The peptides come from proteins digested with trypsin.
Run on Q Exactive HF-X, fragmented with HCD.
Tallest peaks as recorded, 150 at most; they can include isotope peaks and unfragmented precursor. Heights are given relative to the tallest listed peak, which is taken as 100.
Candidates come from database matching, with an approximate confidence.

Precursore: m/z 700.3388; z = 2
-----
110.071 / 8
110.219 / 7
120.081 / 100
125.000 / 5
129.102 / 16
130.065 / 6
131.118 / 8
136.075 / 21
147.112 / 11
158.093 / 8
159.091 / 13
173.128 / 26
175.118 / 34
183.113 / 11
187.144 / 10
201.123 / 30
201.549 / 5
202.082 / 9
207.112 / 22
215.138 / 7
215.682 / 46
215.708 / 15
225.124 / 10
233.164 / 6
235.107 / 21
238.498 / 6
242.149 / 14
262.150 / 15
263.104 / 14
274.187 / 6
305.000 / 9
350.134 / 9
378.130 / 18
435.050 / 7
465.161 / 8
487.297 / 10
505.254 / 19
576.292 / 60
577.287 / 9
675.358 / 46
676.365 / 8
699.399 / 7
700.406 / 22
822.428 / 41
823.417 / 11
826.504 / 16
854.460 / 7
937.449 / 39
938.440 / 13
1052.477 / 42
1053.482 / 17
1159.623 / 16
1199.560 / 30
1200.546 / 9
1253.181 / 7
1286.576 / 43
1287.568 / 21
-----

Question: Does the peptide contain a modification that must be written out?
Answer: Yes. Present: carbamidomethylation on C9.

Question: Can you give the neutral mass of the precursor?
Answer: The calculation (m/z − 1.00728) × 2 returns 1398.663 Da.

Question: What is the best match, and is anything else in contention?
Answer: ISFDDFVAC[Carbamidomethyl]AVR
ID confidence: near certain, 99%

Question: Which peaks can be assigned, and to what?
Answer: [(175.12, "y1"), (274.19, "y2"), (505.25, "y4"), (576.29, "y5"), (675.36, "y6"), (822.43, "y7"), (937.45, "y8"), (1052.48, "y9"), (1199.56, "y10"), (1286.58, "y11"), (201.12, "b2"), (158.09, "y1-NH3"), (183.11, "b2-H2O"), (173.13, "a2"), (207.11, "int. SF-CO"), (235.11, "int. SF"), (263.10, "int. FD"), (350.13, "int. SFD"), (378.13, "int. FDD"), (465.16, "int. SFDD"), (120.08, "Imm-F"), (676.37, "y6 isotope"), (1053.48, "y9 isotope"), (1287.57, "y11 isotope")]

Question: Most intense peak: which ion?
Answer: m/z 120.081 = Imm-F; the immonium ion of phenylalanine.

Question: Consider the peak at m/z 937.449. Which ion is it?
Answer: Ion: y8. m/z: 937.449. Corresponds to the last 8 residues (DFVACAVR), charge 1+.

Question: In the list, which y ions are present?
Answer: y1, y2, y4, y5, y6, y7, y8, y9, y10 and y11.

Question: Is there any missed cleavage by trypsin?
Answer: Count: 0.